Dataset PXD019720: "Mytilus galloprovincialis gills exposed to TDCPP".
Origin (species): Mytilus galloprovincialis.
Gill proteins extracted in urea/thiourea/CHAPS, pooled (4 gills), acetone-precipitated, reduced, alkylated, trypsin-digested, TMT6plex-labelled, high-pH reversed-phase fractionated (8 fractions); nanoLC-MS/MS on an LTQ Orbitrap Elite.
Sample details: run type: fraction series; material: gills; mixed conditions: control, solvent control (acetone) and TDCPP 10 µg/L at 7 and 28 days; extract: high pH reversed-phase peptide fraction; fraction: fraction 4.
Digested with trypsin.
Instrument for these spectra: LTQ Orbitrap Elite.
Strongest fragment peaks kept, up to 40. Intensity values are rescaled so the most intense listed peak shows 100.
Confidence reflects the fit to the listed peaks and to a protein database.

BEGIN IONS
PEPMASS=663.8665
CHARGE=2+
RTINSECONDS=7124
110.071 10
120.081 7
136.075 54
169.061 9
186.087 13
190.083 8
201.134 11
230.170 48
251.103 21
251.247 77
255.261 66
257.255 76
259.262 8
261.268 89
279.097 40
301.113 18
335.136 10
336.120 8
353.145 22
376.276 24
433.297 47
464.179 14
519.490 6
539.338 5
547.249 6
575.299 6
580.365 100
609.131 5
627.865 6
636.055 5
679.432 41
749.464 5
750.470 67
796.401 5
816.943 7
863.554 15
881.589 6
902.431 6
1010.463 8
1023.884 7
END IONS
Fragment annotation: 120.081 imm(F) | 136.075 imm(Y) | 186.087 internal-GQ | 230.170 cleaved tag | 251.103 a(2) | 279.097 b(2) | 301.113 internal-DGQ | 336.120 b(3) | 376.276 y(1) | 433.297 y(2) | 464.179 b(4) | 580.365 y(3) | 679.432 y(4) | 750.470 y(5) | 863.554 y(6)
Candidate peptides:
#1 YDGQIAVFGK(tmt), probability 99%
Modified residues: a TMT 6/10/11-plex tag on K10 | Chemical formula: C59[13C]4H96N13[15N]O17 | Calculated monoisotopic mass: 1325.7182 Da | Precursor error: +0.2 ppm | Bonds covered: 8 of 9 | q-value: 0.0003 | Organism: Mytilus galloprovincialis | Neutral mass: 1325.718 Da | Order not fixed by the main ion series: Y1-D2